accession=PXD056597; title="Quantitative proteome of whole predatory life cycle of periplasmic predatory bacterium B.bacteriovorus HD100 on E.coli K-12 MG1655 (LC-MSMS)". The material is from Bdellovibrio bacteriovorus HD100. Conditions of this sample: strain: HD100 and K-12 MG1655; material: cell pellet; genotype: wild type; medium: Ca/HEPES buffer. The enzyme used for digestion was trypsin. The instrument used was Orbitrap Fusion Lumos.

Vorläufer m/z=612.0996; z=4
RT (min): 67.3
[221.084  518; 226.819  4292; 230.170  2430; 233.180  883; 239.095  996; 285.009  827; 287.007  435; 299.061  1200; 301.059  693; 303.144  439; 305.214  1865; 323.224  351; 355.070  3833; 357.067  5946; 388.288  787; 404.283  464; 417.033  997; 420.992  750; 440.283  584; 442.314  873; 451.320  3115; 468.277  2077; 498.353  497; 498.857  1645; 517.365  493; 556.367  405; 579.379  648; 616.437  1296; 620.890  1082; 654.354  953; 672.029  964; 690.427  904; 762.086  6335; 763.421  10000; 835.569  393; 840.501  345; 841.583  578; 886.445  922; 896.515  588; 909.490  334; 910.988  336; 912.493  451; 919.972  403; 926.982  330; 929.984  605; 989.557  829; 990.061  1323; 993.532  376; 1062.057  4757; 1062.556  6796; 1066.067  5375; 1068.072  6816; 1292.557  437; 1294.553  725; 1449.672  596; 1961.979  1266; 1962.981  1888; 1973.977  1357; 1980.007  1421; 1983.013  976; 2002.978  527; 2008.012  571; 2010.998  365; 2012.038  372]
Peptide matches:
  [TMTpro]-YWTMYREDLK[TMTpro]K[TMTpro]: 90%
Elemental formula: C95[13C]21H180N20[15N]6O28S
Calculated monoisotopic mass: 2444.3708 Da
Precursor error: -0.6 ppm
Bonds covered: 8 of 10
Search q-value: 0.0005
From protein: ABC-type Dipeptide transport protein, periplasmic (dppA, Q6MQU9)
Organism: Bdellovibrio bacteriovorus
Observed mass: 2444.369 Da
Labelled peaks:
[221.084  518 ?; 226.819  4292 ?; 230.170  2430 ?; 233.180  883 ?; 239.095  996 ?; 285.009  827 ?; 287.007  435 ?; 299.061  1200 ?; 301.059  693 ?; 303.144  439 ?; 305.214  1865 tag ion; 323.224  351 ?; 355.070  3833 ?; 357.067  5946 ?; 388.288  787 ?; 404.283  464 ?; 417.033  997 ?; 420.992  750 ?; 440.283  584 a1; 442.314  873 y2 2+; 451.320  3115 y1; 468.277  2077 b1; 498.353  497 ?; 498.857  1645 y3 2+; 517.365  493 ?; 556.367  405 y4 2+; 579.379  648 ?; 616.437  1296 ?; 620.890  1082 y5 2+; 654.354  953 b2; 672.029  964 ?; 690.427  904 y6-NH3 2+; 762.086  6335 ?; 763.421  10000 ?; 835.569  393 ?; 840.501  345 ?; 841.583  578 ?; 886.445  922 b4; 896.515  588 y9 2+; 909.490  334 ?; 910.988  336 ?; 912.493  451 ?; 919.972  403 ?; 926.982  330 ?; 929.984  605 ?; 989.557  829 y10 2+; 990.061  1323 y10 2+ 13C; 993.532  376 ?; 1062.057  4757 ?; 1062.556  6796 ?; 1066.067  5375 ?; 1068.072  6816 ?; 1292.557  437 ?; 1294.553  725 ?; 1449.672  596 b8; 1961.979  1266 ?; 1962.981  1888 ?; 1973.977  1357 ?; 1980.007  1421 ?; 1983.013  976 ?; 2002.978  527 ?; 2008.012  571 ?; 2010.998  365 ?; 2012.038  372 ?]